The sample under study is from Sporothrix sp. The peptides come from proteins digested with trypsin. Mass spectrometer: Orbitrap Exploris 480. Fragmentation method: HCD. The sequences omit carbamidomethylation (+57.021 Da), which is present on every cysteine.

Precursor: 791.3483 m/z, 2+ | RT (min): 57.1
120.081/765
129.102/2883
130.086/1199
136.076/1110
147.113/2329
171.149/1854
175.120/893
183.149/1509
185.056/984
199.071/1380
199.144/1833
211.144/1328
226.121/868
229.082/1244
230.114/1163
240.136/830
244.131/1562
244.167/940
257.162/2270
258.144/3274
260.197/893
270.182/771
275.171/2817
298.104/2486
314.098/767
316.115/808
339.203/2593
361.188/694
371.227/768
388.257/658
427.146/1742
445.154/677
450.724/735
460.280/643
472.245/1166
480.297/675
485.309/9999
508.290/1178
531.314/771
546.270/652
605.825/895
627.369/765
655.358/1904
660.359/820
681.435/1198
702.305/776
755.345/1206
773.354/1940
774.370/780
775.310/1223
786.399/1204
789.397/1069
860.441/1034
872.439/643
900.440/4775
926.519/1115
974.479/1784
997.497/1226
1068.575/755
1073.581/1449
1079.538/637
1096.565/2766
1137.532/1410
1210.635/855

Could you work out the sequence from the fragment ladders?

The precursor ion at m/z 791.3483 carries charge 2+, so its neutral mass is 1580.682 Da.

We read the y series from the C-terminus, starting from water plus a proton (19.018):
y1 147.113: +128.095 = K
y2 260.197: +113.084 = L/I
y4 460.280: +200.083 = a gap consistent with A + E
y5 531.314: +71.034 = A
y6 660.359: +129.045 = E
y7 789.397: +129.038 = E
y8 860.441: +71.044 = A
y9 974.479: +114.038 = N
y10 1137.532: +163.053 = Y
From the final y ion to the full peptide (MH+): 444.16 = an open gap

b ladder, starting at 1.007 for a proton, read from the N-terminus:
b2 229.082: +228.075 = a gap consistent with M + P, or N + N
b3 316.115: +87.033 = S
b4 445.154: +129.039 = E

These steps get as far as <228.075>SEYNAEEA<200.083>LK, leaving the gaps open. L is written for L/I.

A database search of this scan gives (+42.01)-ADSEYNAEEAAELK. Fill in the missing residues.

228.075 Da is (+42.01)-AD, whose residues add up to 228.075.
200.083 Da is AE, whose residues add up to 200.080.
The peptide's calculated mass is 1580.684 Da.

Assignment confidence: 99%
Assignments: 147.11 y1, 260.20 y2, 460.28 y4, 531.31 y5, 660.36 y6, 789.40 y7, 860.44 y8, 974.48 y9, 1137.53 y10, 229.08 b2, 316.12 b3, 445.15 b4, 129.10 y1-H2O, 130.09 y1-NH3, 371.23 y3-H2O, 298.10 b3-H2O, 427.15 b4-H2O, 136.08 imm(Y)
Probable co-eluting peptide: VVATHFMNPVPIQK [z=2] - 199.14 b2, 270.18 b3, 275.17 y2, 388.26 y3, 485.31 y4, 508.29 b5, 655.36 b6, 786.40 b7, 900.44 b8, 926.52 y8, 997.50 b9, 1073.58 y9, 1096.57 b10, 1210.64 y10